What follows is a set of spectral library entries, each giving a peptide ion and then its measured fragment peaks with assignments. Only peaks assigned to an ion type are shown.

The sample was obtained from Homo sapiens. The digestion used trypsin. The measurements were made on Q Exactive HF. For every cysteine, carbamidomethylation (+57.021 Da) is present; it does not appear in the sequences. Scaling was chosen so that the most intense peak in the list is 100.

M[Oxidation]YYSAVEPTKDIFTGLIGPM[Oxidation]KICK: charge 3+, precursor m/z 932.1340
- 283.110|78.0 <a2>
- 307.143|23.0 <y2>
- 311.105|49.0 <b2>
- 327.202|8.1 <internal PTK>
- 410.169|15.3 <b3-CH4SO>
- 420.225|4.8 <y3>
- 425.216|9.0 <y7^2>
- 474.168|71.2 <b3>
- 481.761|9.5 <y8^2>
- 543.193|4.8 <b4-H2O>
- 548.318|9.4 <y4>
- 561.200|8.2 <b4>
- 614.228|10.1 <b5-H2O>
- 632.235|9.1 <b5>
- 702.379|9.0 <internal PTKDIF>
- 728.408|11.7 <y6-CH4SO>
- 731.300|15.0 <b6>
- 785.431|38.5 <y7-CH4SO>
- 792.411|31.3 <y6>
- 849.431|100.0 <y7>
- 898.511|13.9 <y8-CH4SO>
- 910.799|14.2 <prec-CH4SO^3>
- 936.019|18.5 <y17-CH4SO^2>
- 962.512|39.7 <y8>
- 968.026|31.2 <y17^2>
- 1023.530|9.3 <y18-H2O^2>
- 1024.041|13.4 <y18-NH3^2>
- 1032.546|18.7 <y18^2>
- 1050.072|7.8 <y19-CH4SO^2>
- 1068.613|10.8 <y10-CH4SO>
- 1082.078|27.3 <y19^2>
- 1117.596|18.8 <y20^2>
- 1129.118|15.7 <y21-CH4SO^2>
- 1132.615|27.1 <y10>
- 1161.120|44.0 <y21^2>
- 1169.662|9.2 <y11-CH4SO>
- 1210.652|16.5 <y22-CH4SO^2>
- 1233.660|26.1 <y11>
- 1242.656|28.1 <y22^2>
- 1301.567|10.6 <b11>
- 1380.733|21.5 <y12>
- 1414.637|9.8 <b12>
Confidence: 0.99

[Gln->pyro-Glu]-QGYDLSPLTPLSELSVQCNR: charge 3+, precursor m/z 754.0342
- 173.128|26.1 <internal LS-CO>
- 175.119|15.3 <y1>
- 183.149|18.4 <internal PL-CO>
- 201.124|23.9 <internal LS>
- 211.144|24.4 <internal PL>
- 280.164|11.1 <internal LSP-H2O>
- 294.180|5.2 <internal PLT-H2O>
- 298.176|12.5 <internal LSP>
- 304.130|17.2 <a3>
- 312.191|23.7 <internal PLT>
- 332.123|23.6 <b3>
- 399.222|15.9 <internal SPLT>
- 447.151|100.0 <b4>
- 449.196|16.7 <y3>
- 532.237|13.6 <a5>
- 560.234|18.0 <b5>
- 577.251|42.6 <y4>
- 629.255|19.1 <b6-H2O>
- 647.264|33.7 <b6>
- 651.822|8.6 <y11^2>
- 676.319|22.9 <y5>
- 702.347|8.6 <y12^2>
- 763.351|71.6 <y6>
- 798.412|8.4 <y14-H2O^2>
- 807.413|13.7 <y14^2>
- 876.436|23.3 <y7>
- 1005.471|17.7 <y8>
- 1092.511|30.9 <y9>
- 1285.606|7.9 <y11-NH3>
- 1302.649|77.2 <y11>
- 1403.693|9.1 <y12>
Confidence: 0.99